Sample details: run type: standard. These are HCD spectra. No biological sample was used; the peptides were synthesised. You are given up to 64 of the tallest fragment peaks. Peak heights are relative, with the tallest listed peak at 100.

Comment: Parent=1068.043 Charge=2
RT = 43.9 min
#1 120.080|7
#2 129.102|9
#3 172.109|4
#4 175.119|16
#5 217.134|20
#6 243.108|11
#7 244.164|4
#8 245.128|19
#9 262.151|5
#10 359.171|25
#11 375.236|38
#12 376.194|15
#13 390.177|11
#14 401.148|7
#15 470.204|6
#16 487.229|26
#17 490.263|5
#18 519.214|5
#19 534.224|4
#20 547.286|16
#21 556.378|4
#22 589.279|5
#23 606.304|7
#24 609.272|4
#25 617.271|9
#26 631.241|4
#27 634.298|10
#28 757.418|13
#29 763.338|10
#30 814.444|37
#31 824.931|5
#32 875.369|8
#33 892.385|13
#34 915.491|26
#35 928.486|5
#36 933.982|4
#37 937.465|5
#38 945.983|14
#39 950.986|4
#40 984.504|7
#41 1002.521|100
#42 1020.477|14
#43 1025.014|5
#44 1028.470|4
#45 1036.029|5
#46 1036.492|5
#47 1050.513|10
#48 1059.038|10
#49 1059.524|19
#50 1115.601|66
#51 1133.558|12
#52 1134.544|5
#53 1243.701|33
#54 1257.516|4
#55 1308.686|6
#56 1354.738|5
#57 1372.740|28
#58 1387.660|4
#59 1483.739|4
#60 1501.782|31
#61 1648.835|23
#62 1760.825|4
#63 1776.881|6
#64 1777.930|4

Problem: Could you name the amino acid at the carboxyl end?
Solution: It is arginine (R).

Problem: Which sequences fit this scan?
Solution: PFNQFEEKISTGPLGDLSR (confidence 99%)

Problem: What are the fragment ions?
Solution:
120.080  immonium F
175.119  y1
217.134  a2
243.108  int NQ
245.128  b2
262.151  y2
359.171  b3
375.236  y3
390.177  int FNQ
470.204  b4-NH3
487.229  b4
490.263  y4
547.286  y5
606.304  a5
617.271  b5-NH3
634.298  b5
757.418  y7
763.338  b6
814.444  y8
824.931  y15++
875.369  b7-NH3
892.385  b7
915.491  y9
937.465  b17++
945.983  y17++
984.504  y10-H2O
1002.521  y10
1020.477  b8
1059.038  precursor-H2O++
1059.524  precursor-NH3++
1115.601  y11
1133.558  b9
1243.701  y12
1354.738  y13-H2O
1372.740  y13
1501.782  y14
1648.835  y15
1760.825  b16

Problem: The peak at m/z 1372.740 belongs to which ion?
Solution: The m/z 1372.740 peak is y13, meaning the last 13 residues (EKISTGPLGDLSR), charge 1+.